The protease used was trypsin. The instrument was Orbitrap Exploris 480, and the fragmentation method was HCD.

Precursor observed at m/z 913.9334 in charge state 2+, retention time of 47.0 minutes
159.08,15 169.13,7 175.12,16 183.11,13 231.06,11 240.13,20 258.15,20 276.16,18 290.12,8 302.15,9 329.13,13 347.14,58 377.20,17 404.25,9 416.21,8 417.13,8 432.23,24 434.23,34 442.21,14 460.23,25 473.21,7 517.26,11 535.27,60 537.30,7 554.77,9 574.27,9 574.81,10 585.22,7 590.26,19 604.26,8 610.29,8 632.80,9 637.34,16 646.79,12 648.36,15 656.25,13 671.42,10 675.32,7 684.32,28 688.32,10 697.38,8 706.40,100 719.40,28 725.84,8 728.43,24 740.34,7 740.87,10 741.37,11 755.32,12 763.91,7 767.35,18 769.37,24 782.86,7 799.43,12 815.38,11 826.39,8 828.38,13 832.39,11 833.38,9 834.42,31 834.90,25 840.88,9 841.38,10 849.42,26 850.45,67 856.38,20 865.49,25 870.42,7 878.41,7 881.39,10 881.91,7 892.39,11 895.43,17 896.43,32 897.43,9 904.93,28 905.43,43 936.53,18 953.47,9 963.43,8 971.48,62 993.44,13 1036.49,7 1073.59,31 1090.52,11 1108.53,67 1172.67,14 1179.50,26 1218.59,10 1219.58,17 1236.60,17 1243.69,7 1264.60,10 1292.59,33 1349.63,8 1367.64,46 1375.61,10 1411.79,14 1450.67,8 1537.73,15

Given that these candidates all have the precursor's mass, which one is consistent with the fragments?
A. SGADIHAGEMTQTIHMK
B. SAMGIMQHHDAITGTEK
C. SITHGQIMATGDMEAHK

Candidate B, SAMGIMQHHDAITGTEK. Tally of matched b and y ions: 2 for A, 30 for B and 2 for C.

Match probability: 0.99
Annotation:
* 276.16 = y2
* 377.20 = y3
* 434.23 = y4
* 535.27 = y5
* 648.36 = y6
* 719.40 = y7
* 834.42 = y8
* 971.48 = y9
* 554.77 = y10(2+)
* 1236.60 = y11
* 1367.64 = y12
* 684.32 = y12(2+)
* 740.87 = y13(2+)
* 1537.73 = y14
* 769.37 = y14(2+)
* 834.90 = y15(2+)
* 870.42 = y16(2+)
* 159.08 = b2
* 290.12 = b3
* 347.14 = b4
* 460.23 = b5
* 856.38 = b8
* 993.44 = b9
* 1179.50 = b11
* 590.26 = b11(2+)
* 1292.59 = b12
* 646.79 = b12(2+)
* 1450.67 = b14
* 725.84 = b14(2+)
* 840.88 = b16(2+)
* 258.15 = y2-H2O
* 416.21 = y4-H2O
* 517.26 = y5-H2O
* 953.47 = y9-H2O
* 1090.52 = y10-H2O
* 1218.59 = y11-H2O
* 1219.58 = y11-NH3
* 610.29 = y11-NH3(2+)
* 1349.63 = y12-H2O
* 675.32 = y12-H2O(2+)
* 826.39 = y15-NH3(2+)
* 329.13 = b4-H2O
* 442.21 = b5-H2O
* 1375.61 = b13-H2O
* 688.32 = b13-H2O(2+)
* 767.35 = b15-H2O(2+)
* 432.23 = a5
* 1264.60 = a12
* 904.93 = parent-H2O(2+)
* 905.43 = parent-NH3(2+)
* 302.15 = internal MGI
* 741.37 = y13(2+) M+1
* 841.38 = b16(2+) M+1